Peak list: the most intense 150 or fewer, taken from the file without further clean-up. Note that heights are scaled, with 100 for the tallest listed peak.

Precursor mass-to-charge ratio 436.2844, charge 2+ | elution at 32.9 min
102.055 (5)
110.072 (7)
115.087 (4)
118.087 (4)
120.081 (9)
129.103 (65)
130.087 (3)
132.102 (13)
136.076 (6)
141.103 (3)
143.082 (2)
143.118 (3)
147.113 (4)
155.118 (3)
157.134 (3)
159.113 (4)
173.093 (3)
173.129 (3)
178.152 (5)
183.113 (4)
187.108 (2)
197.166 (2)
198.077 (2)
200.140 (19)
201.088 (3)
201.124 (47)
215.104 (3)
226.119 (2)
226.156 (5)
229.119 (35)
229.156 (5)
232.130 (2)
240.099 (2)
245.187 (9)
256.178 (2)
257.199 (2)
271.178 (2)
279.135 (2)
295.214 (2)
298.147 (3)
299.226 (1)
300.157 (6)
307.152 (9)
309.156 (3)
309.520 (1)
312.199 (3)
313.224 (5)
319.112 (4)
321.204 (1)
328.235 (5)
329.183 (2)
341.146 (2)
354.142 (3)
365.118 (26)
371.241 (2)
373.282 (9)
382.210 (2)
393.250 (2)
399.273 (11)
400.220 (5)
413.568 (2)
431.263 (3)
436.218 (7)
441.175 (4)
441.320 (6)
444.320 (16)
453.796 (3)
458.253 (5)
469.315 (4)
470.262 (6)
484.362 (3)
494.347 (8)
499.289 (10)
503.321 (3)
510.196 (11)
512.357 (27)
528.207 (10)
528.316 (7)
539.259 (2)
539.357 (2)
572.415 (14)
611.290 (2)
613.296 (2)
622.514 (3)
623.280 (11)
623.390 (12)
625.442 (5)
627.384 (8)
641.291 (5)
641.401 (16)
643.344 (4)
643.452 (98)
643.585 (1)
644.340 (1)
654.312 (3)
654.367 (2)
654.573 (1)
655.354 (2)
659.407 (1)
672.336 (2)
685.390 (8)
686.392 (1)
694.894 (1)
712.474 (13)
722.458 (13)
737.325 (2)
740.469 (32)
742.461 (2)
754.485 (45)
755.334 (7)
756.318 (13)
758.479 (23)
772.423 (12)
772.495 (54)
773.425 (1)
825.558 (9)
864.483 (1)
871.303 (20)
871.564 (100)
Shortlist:
1. VEAKAKLI (very strong)
Modifications: none | Calculated mass: 870.5539 Da | Mass error: +0.5 ppm | Share of listed intensity explained: 51% | Bond coverage: 7 of 7 | Source protein: Kinesin-1 heavy chain (KIF5B, P33176) | Residues: 723-730 | Precursor neutral mass: 870.554 Da | Order not shown by the fragments: none
Identified fragments:
m/z 132.102: y1
m/z 245.187: y2
m/z 373.282: y3
m/z 444.320: y4
m/z 572.415: y5
m/z 643.452: y6
m/z 772.495: y7
m/z 229.119: b2
m/z 300.157: b3
m/z 499.289: b5
m/z 627.384: b6
m/z 740.469: b7
m/z 754.485: y7-18
m/z 722.458: b7-18
m/z 201.124: a2
m/z 712.474: a7
m/z 871.564: parent
m/z 271.178: internal-AKA
m/z 313.224: internal-AKL
m/z 328.235: internal-KAK
m/z 329.183: internal-EAK
m/z 399.273: internal-AKAK
m/z 400.220: internal-EAKA
m/z 441.320: internal-KAKL
m/z 102.055: immonium E

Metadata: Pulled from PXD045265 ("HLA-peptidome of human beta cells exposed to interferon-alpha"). Material from Homo sapiens was analysed. Recorded for this sample: strain: ECN90 beta-cell line; material: pancreatic beta cells; treatment: interferon-alpha; fraction: even HPLC fractions pool. No protease was used to prepare these peptides. Note that the instrument was Q Exactive HF.